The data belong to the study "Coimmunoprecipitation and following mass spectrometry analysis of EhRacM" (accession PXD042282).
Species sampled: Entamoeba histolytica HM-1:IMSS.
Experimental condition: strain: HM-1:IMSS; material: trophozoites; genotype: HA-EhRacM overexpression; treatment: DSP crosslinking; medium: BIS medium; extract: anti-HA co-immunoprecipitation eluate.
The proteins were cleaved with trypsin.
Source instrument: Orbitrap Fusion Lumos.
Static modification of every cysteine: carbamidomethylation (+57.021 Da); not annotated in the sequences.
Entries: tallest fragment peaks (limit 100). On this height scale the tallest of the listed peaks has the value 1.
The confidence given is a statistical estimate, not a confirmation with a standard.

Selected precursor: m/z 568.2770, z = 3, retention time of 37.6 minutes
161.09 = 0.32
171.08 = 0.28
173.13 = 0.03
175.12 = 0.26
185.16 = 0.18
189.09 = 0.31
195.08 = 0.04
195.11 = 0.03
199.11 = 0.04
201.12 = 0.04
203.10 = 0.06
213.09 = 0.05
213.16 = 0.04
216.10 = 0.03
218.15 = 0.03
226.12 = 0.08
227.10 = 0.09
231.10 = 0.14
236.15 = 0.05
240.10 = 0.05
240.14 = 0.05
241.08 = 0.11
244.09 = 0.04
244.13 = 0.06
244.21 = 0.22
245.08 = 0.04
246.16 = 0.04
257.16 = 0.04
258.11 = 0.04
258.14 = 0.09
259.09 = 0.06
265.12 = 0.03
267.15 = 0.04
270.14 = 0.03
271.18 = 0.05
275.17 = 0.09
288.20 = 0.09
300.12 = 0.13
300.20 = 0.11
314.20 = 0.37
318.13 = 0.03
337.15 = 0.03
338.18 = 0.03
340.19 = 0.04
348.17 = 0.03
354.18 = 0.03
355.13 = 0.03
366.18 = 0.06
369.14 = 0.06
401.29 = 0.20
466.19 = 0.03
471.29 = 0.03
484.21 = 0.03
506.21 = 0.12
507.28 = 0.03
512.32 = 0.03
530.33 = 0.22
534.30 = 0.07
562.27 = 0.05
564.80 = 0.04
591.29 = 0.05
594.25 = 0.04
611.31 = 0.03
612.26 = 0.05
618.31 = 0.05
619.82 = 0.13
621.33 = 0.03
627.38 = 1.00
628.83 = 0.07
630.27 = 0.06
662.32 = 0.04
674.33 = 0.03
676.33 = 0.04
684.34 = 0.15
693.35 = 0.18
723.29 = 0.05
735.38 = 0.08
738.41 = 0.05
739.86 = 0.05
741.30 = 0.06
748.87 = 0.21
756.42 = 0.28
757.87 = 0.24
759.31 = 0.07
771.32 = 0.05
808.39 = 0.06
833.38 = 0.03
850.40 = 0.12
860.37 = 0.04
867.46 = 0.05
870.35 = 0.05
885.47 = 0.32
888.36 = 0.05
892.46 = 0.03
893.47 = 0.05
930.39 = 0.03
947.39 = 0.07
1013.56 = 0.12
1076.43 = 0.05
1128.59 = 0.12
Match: STEEQDKEEPEIIR
Posterior probability: 99%
Next best: -
PTMs: none | Molecular formula: C70H115N19O30 | Monoisotopic mass: 1701.8057 Da | Precursor mass error: +2.0 ppm | Share of listed intensity explained: 69% | Cleavages seen: 13 of 13 | Neutral mass: 1701.809 Da
Peaks accounted for: 161.09 a2 | 171.08 b2-18 | 175.12 y1 | 189.09 b2 | 199.11 int EP-28 | 203.10 int TE-28 | 213.09 int TE-18 | 216.10 int QD-28 | 227.10 int EP | 231.10 int TE | 240.10 int EQ-18 | 240.14 int KE-18 | 241.08 int EE-18 | 244.09 int QD | 244.13 int DK | 258.11 int EQ | 258.14 int KE | 259.09 int EE | 271.18 y2-17 | 288.20 y2 | 300.12 b3-18 | 314.20 y5^2+ | 318.13 b3 | 340.19 int PEI | 401.29 y3 | 507.28 y8^2+ | 512.32 y4-18 | 530.33 y4 | 562.27 prec-18^3+ | 564.80 y9^2+ | 619.82 y10-18^2+ | 627.38 y5 | 628.83 y10^2+ | 684.34 y11-18^2+ | 693.35 y11^2+ | 738.41 y6-18 | 748.87 y12-18^2+ | 756.42 y6 | 757.87 y12^2+ | 808.39 y13^2+ | 867.46 y7-18 | 885.47 y7 | 947.39 b8 | 1013.56 y8 | 1076.43 b9 | 1128.59 y9